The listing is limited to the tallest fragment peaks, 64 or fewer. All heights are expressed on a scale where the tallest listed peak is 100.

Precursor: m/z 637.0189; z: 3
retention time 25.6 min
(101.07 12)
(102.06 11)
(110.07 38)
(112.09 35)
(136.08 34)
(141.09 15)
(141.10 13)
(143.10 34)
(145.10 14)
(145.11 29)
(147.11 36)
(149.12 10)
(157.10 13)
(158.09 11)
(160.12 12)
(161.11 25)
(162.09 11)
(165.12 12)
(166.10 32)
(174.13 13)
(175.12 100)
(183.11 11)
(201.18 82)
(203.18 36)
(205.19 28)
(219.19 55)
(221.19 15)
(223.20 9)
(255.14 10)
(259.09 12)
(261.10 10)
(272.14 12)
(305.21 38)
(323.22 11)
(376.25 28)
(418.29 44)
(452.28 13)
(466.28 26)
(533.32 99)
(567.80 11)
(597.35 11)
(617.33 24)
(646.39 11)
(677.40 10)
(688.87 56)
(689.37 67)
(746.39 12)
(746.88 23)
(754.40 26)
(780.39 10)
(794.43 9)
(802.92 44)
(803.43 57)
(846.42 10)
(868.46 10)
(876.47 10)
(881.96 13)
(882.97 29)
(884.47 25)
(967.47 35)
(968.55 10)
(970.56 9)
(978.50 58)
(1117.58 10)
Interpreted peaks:
- y(1)+ +R, 175.12
- y(5)+, 617.33
- y(6)+ +Y, 780.39
- y(8)+ +PT, 978.50
- y(9)++ +R, 567.80
- y(11)++ +IE, 688.87
- y(12)++ +D, 746.39
- b(1)+ +[iTRAQ8plex]-L, 418.29
- b(2)+ +D, 533.32
- b(5)++ +IER, 466.28
- b(10)++, 754.40
- y(1)-NH3+, 158.09
- y(2)-NH3+, 272.14
- y(9)-NH3+, 1117.58
- E immonium, 102.06
- R-NH3 immonium, 112.09
- Y immonium, 136.08
- y(11)++ iso1, 689.37
Leading candidate: [iTRAQ8plex]-LDIERPTYTNLNR [high, 99%]
Modifications: an iTRAQ 8-plex tag on the N-terminus
Chemical formula: C76[13C]7H137N24[15N]O26
Theoretical neutral mass: 1908.0372 Da
Precursor mass error: -1.2 ppm
Backbone bonds with an ion: 8 of 12
Observed mass: 1908.035 Da
Termini: one end was not made by the enzyme
Order taken from the database: I3-E4, P6-T7, T9-N10, L11-N12

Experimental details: Protein cleavage by trypsin. For these measurements the instrument was Q Exactive.